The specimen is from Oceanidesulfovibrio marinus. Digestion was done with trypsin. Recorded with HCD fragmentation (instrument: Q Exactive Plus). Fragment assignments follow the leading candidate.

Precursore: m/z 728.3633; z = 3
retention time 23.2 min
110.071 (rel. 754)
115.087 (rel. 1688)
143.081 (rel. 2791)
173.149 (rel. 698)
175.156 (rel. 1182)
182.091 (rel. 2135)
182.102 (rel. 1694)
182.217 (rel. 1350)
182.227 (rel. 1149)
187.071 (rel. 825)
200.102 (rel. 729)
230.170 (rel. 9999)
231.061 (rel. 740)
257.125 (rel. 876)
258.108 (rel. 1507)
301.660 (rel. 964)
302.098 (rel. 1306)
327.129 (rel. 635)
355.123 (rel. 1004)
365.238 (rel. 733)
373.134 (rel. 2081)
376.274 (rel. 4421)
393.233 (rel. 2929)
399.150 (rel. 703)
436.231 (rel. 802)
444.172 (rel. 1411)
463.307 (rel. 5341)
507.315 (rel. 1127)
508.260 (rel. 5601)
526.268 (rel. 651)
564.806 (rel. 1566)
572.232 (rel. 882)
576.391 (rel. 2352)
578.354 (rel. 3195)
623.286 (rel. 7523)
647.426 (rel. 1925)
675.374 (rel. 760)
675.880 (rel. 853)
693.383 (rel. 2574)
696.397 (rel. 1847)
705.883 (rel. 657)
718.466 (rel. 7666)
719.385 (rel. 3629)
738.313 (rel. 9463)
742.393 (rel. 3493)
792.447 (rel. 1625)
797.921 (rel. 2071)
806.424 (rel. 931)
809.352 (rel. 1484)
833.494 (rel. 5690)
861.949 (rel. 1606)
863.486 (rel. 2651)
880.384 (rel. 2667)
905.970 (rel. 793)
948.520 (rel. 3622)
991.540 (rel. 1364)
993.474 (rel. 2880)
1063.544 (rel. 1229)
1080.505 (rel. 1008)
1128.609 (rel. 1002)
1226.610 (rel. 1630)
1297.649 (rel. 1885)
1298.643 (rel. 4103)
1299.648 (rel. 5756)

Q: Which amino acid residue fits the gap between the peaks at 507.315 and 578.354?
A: Spacing 71.039 -> alanine (A), residue mass 71.037.

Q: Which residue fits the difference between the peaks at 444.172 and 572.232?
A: Here the gap is 128.060, a match for glutamine (Q) with its residue mass of 128.059.

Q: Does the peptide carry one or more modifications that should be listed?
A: Reportable modification: yes; a TMT 6/10/11-plex tag on K20.

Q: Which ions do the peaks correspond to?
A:
110.071  imm H
115.087  a2
143.081  b2
200.102  internal GAA
230.170  cleaved tag
257.125  internal GGAA
258.108  b3
302.098  internal ADD
355.123  b4-H2O
373.134  b4
376.274  y1
436.231  internal AVHQ
444.172  b5
507.315  y2
564.806  y8++
572.232  b6
578.354  y3
675.374  y4-H2O
693.383  y4
742.393  y13++
792.447  y5
797.921  y14-NH3++
806.424  y14++
861.949  y15-NH3++
863.486  y6
905.970  y16++
991.540  y7
1128.609  y8

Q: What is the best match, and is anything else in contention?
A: {"AADDAQQGGAAVHQAVDAMK[TMT6plex]": 0.99}

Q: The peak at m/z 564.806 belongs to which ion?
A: Peak m/z 564.806 -> y8++: the last 8 residues (HQAVDAMK), charge 2+.

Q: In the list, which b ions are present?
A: b2, b3, b4, b5 and b6.